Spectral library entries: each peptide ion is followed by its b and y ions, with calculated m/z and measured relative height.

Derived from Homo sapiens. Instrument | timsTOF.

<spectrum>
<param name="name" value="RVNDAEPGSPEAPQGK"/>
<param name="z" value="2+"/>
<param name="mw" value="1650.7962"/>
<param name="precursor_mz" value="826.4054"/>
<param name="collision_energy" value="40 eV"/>
<mz>429.25 685.33 726.38 926.43 967.48 1223.57</mz>
<abundance>50 100 26 64 9 46</abundance>
<ann>"y4" "b6" "y7" "b9" "y10" "b12"</ann>
</spectrum>

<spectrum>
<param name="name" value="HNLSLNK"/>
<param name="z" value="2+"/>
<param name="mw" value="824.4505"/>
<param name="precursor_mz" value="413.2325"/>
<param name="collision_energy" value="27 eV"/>
<mz>252.11 365.19 374.24 452.23 461.27 565.31 574.36 688.40</mz>
<abundance>63 20 100 56 59 60 35 54</abundance>
<ann>"b2" "b3" "y3" "b4" "y4" "b5" "y5" "y6"</ann>
</spectrum>

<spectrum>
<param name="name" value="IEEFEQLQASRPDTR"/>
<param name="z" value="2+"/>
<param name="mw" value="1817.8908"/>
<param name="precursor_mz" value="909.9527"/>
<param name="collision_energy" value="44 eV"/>
<mz>372.18 519.24 648.29 776.35 889.43 930.48 1017.49 1543.74</mz>
<abundance>86 58 59 23 11 100 38 10</abundance>
<ann>"b3" "b4" "b5" "b6" "b7" "y8" "b8" "b13"</ann>
</spectrum>

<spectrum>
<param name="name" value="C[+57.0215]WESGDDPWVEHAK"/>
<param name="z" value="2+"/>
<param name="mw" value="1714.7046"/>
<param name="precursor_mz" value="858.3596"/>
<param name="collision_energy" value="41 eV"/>
<mz>347.12 476.16 583.32 866.45 981.48 1096.51 1232.47 1369.60</mz>
<abundance>76 67 80 59 53 53 100 75</abundance>
<ann>"b2" "b3" "y5" "y7" "y8" "y9" "b10" "y12"</ann>
</spectrum>

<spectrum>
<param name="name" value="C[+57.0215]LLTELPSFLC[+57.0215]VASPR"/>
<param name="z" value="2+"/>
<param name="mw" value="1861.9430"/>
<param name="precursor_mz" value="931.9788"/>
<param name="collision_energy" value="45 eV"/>
<mz>274.12 387.21 430.24 488.25 617.30 730.38 802.42 1036.52 1133.58 1246.66</mz>
<abundance>100 75 70 24 81 94 25 64 47 62</abundance>
<ann>"b2" "b3" "y4" "b4" "b5" "b6" "y7" "y9" "y10" "y11"</ann>
</spectrum>